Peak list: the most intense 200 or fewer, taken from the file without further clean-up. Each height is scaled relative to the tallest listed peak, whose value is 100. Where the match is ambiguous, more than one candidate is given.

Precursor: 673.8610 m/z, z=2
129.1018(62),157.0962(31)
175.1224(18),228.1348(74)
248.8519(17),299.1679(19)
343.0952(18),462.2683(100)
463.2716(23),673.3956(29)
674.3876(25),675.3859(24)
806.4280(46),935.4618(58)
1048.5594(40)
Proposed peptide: GVAALEMNVPFAK
Est. probability: 99%
Modifications: none
Calculated mass: 1345.7064 Da
Precursor error: +0.8 ppm
Share of listed intensity explained: 78%
Bonds covered: 6 of 12
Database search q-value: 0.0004
From protein: V-type ATP synthase alpha chain (atpA, A0A4P9CF48)
Residues: 533-545
Taxon: Eubacterium maltosivorans
Measured neutral mass: 1345.707 Da
Order not fixed by the main ion series: G1-V2, M7-V9, P10-K13
What each peak is: 462.2683 (y(4)), 806.4280 (y(7)), 935.4618 (y(8)), 1048.5594 (y(9)), 157.0962 (b(2)), 228.1348 (b(3)), 299.1679 (b(4)), 129.1018 (a(2)), 463.2716 (y(4) M+1)

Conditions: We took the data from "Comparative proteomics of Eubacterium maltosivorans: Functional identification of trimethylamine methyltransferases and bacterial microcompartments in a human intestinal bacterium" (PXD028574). Sample origin: Eubacterium maltosivorans. Sample details: material: cells; medium: basal medium with 2.5 g/L peptone and 2.5 g/L yeast extract; treatment: betaine; dose: 20 mM; time: late exponential phase. Protease: trypsin. For these measurements the instrument was Orbitrap Exploris 480 and fragmentation was done by HCD.